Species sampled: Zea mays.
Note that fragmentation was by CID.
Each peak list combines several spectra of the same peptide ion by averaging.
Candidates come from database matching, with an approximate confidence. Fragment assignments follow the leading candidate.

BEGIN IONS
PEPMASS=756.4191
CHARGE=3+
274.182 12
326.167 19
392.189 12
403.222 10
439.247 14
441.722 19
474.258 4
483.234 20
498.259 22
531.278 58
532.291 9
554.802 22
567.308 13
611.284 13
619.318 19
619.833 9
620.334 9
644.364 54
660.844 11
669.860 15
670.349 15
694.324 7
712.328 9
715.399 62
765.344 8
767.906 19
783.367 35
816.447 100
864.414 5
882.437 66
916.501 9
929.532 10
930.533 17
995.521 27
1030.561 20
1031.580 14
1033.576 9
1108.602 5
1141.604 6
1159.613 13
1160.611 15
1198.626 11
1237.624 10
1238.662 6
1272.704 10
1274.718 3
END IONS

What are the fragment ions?
274.182 y2, 403.222 y3, 474.258 y4, 531.278 y5, 644.364 y6, 715.399 y7, 816.447 y8, 929.532 y9, 1030.561 y10, 1159.613 y11, 1272.704 y12, 483.234 b4, 611.284 b5, 712.328 b6, 783.367 b7, 392.189 b7^2, 882.437 b8, 441.722 b8^2, 995.521 b9, 498.259 b9^2, 1108.602 b10, 554.802 b10^2, 1237.624 b11, 619.318 b11^2, 669.860 b12^2, 1141.604 y11-H2O, 694.324 b6-H2O, 765.344 b7-H2O, 864.414 b8-H2O, 660.844 b12-H2O^2, 767.906 b14-H2O^2, 532.291 y5 M+1, 1031.580 y10 M+1, 1160.611 y11 M+1

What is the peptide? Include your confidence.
{"HMTIQTAVLIETLTALGAEVR": "very high"}

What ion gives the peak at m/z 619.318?
m/z 619.318 represents b11^2, namely the first 11 residues (HMTIQTAVLIE), charge 2+.

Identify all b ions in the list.
b4, b5, b6, b7, b8, b9, b10, b11 and b12.

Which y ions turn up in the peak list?
y2, y3, y4, y5, y6, y7, y8, y9, y10, y11 and y12.

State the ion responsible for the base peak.
m/z 816.447 = y8; the last 8 residues (TALGAEVR), charge 1+.